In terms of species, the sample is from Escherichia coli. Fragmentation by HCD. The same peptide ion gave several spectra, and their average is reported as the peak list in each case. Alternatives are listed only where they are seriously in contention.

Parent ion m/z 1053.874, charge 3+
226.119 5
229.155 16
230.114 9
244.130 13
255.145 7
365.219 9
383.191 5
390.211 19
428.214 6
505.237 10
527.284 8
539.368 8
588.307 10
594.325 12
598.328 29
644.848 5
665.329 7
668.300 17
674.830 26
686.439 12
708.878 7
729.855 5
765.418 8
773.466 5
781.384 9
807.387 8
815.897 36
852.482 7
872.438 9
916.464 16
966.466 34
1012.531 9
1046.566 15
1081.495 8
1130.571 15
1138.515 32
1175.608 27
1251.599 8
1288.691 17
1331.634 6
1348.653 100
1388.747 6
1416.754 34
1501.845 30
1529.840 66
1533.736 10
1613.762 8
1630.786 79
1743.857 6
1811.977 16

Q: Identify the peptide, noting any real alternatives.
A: VRVALFSTGDELQLPGQPLGDGQIYDTNR, 0.99

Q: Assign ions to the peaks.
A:
* 1348.653 = y12
* 1630.786 = y15
* 1529.840 = b14
* 815.897 = y15++
* 966.466 = y8
* 1416.754 = b13
* 1138.515 = y10
* 1501.845 = a14
* 1175.608 = b11
* 674.830 = y12++
* 390.211 = y3
* 1288.691 = b12
* 668.300 = y5
* 1811.977 = b17
* 1046.566 = b10
* 686.439 = b6
* 505.237 = y4
* 588.307 = b11++
* 1533.736 = y14
* 872.438 = y16++
* 781.384 = y6
* 1251.599 = y11
* 1613.762 = y15-NH3
* 807.387 = y15-NH3++
* 539.368 = b5
* 1081.495 = y9
* 765.418 = b14++
* 708.878 = b13++
* 1331.634 = y12-NH3
* 1743.857 = y16
* 1388.747 = a13
* 644.848 = b12++
* 383.191 = internal PLGD
* 729.855 = y13-H2O++
* 773.466 = b7
* 226.119 = internal QP

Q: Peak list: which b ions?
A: b5, b6, b7, b10, b11, b12, b13, b14 and b17.

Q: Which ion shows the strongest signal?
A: m/z: 1348.653 | Ion: y12 | Description: the last 12 residues (PLGDGQIYDTNR), charge 1+